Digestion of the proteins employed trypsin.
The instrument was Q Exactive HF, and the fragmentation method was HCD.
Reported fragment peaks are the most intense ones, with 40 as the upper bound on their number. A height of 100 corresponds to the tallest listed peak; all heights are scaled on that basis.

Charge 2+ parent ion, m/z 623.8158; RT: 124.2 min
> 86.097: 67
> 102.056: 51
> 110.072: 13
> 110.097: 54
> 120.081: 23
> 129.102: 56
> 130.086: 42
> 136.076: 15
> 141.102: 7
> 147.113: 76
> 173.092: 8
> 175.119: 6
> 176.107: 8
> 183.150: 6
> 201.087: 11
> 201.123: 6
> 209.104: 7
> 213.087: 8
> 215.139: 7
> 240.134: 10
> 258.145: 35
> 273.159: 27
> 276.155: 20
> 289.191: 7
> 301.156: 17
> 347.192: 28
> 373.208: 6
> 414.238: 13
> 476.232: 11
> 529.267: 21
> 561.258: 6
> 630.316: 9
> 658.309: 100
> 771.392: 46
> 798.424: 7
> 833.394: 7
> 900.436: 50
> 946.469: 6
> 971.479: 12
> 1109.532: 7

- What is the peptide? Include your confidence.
  VDKADELEAEK
Match confidence: 99%

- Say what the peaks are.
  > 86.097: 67 immonium L/I
> 102.056: 51 immonium E
> 110.072: 13 none
> 110.097: 54 none
> 120.081: 23 none
> 129.102: 56 y1-H2O
> 130.086: 42 y1-NH3
> 136.076: 15 none
> 141.102: 7 none
> 147.113: 76 y1
> 173.092: 8 int. EA-CO
> 175.119: 6 none
> 176.107: 8 none
> 183.150: 6 none
> 201.087: 11 int. EA
> 201.123: 6 none
> 209.104: 7 none
> 213.087: 8 none
> 215.139: 7 none
> 240.134: 10 none
> 258.145: 35 y2-H2O
> 273.159: 27 none
> 276.155: 20 y2
> 289.191: 7 none
> 301.156: 17 none
> 347.192: 28 y3
> 373.208: 6 none
> 414.238: 13 b4
> 476.232: 11 y4
> 529.267: 21 b5
> 561.258: 6 none
> 630.316: 9 a6
> 658.309: 100 b6
> 771.392: 46 b7
> 798.424: 7 none
> 833.394: 7 y7
> 900.436: 50 b8
> 946.469: 6 none
> 971.479: 12 b9
> 1109.532: 7 none

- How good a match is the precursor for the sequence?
  theoretical_mz=623.8117; error=+6.6 ppm.

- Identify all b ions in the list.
  b4, b5, b6, b7, b8 and b9.

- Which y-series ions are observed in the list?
  y1, y2, y3, y4 and y7.